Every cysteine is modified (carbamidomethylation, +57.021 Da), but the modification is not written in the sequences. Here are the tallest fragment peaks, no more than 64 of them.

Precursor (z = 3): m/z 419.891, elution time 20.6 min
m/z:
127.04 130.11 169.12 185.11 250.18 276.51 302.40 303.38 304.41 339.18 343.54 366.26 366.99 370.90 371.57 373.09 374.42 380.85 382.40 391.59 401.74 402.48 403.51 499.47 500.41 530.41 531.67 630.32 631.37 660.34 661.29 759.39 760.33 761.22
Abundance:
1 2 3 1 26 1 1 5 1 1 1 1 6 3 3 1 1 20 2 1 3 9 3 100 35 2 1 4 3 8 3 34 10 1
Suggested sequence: TKDEWVPVQR
Estimated confidence: 90%
Also possible: none close
Modified residues: none; Theoretical neutral mass: 1256.6513 Da; Explained intensity: 79%; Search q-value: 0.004; Protein: Hydrolase (SLIV_07590, A0ABN4DRY3); Residues whose order the peaks leave open: T1-W5, Q9-R10
Peak assignments:
y4++	250.18
y2	303.38
b6-H2O++	371.57
y3	402.48
y3 13C	403.51
y4	499.47
y4 13C	500.41
b5	660.34
b5 13C	661.29
b6	759.39
b6 13C	760.33

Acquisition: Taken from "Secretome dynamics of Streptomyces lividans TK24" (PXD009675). Species: Streptomyces lividans TK24. Recorded for this sample: strain: TK24; material: culture supernatant (secretome); medium: minimal medium; time: late-log exponential phase; method: in-solution digestion. For digestion, trypsin was used. The fragmentation method was CID. Fragment m/z values are accurate only to about 0.5.